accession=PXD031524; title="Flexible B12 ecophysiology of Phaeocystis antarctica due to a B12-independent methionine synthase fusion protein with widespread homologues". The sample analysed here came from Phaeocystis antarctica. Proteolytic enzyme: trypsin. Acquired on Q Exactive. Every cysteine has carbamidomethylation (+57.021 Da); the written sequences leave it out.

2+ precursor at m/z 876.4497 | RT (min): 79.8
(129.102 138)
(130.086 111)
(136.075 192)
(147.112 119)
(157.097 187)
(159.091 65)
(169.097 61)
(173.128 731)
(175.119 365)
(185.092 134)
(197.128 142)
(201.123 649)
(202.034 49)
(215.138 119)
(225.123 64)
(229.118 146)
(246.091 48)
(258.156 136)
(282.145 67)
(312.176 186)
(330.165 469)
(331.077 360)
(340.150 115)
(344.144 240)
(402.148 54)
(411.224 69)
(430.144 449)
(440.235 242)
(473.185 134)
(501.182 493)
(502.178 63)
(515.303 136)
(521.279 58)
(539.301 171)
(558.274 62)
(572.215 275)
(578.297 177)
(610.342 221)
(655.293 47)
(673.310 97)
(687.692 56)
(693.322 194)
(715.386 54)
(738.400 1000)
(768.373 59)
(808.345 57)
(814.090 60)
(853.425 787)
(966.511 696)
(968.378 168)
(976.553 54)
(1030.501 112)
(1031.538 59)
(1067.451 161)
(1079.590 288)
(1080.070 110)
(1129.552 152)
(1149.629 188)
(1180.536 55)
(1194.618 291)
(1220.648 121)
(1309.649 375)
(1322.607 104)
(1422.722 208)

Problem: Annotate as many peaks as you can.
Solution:
173.128,a2+
175.119,y1+
201.123,b2+
229.118,int VE
312.176,y2+
330.165,b3+
344.144,int LDD
440.235,y3+
473.185,int ELDD
539.301,y4+
558.274,b5+
610.342,y5+
655.293,b6-H2O+
673.310,b6+
738.400,y7+
768.373,b7-H2O+
853.425,y8+
966.511,y9+
1079.590,y10+
1194.618,y11+
1309.649,y12+
1422.722,y13+

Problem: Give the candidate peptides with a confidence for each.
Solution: TVELDDLLDGAAVQHR
Assignment confidence: 99%
Alternatives: n/a

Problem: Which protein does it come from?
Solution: Gelsolin-like domain-containing protein (PANT1444_LOCUS3484, A0A7S0HCW5), residues 124 to 139 (not unique: other genes encoding it, 1).

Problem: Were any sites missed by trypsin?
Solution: No missed cleavages.

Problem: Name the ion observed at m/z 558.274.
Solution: m/z 558.274, ion b5+, the first 5 residues (TVELD), charge 1+.

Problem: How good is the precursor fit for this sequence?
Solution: The m/z should be 876.4498 in theory, so the error is -0.1 ppm.